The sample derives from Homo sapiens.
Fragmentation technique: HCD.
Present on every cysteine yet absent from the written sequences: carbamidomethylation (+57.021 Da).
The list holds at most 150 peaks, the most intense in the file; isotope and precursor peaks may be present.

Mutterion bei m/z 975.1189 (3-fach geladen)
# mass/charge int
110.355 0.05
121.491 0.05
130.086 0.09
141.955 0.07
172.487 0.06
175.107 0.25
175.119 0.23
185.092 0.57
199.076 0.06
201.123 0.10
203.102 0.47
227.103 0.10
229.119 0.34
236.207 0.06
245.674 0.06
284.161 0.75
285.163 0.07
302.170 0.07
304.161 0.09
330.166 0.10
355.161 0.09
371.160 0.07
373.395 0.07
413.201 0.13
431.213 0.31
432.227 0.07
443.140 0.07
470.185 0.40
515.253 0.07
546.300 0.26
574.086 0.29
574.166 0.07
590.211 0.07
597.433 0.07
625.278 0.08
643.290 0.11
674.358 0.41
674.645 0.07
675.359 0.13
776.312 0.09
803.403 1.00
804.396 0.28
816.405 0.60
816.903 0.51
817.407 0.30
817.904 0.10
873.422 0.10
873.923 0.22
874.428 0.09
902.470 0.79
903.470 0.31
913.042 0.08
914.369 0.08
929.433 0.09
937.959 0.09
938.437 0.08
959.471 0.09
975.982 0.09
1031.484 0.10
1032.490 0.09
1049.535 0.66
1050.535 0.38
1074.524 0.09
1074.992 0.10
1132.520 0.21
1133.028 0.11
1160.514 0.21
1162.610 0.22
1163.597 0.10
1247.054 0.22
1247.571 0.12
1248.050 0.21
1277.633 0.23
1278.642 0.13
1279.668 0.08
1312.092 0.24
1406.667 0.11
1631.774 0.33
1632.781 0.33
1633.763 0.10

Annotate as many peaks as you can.
175.11 is a2, 185.09 is b2-H2O, 201.12 is internal TV, 203.10 is b2, 227.10 is internal PE, 229.12 is internal VE, 284.16 is b3-H2O, 285.16 is b3-H2O M+1, 302.17 is b3, 330.17 is internal TVE, 355.16 is internal PEQ, 413.20 is b4-H2O, 431.21 is b4, 470.19 is internal ENPE, 546.30 is y4, 643.29 is b6-H2O, 674.36 is y5, 675.36 is y5 M+1, 803.40 is y6, 816.41 is y13++, 816.90 is y13++ M+1, 817.41 is y13++ M+2, 817.90 is y13++ M+3, 873.42 is y14++, 902.47 is y7, 903.47 is y7 M+1, 929.43 is y15-NH3++, 937.96 is y15++, 1049.54 is y8, 1050.54 is y8 M+1, 1074.52 is y18++, 1160.51 is b11-H2O, 1162.61 is y9, 1247.05 is y21++, 1277.63 is y10, 1278.64 is y10 M+1, 1631.77 is y13, 1632.78 is y13 M+1

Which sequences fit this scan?
TTVETEDSSVENPEQDLFVEQKERN (prob. 99%)

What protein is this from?
Microtubule-actin cross-linking factor 1, isoforms 1/2/3/4/5 (MACF1, Q9UPN3), residues 2070 to 2094.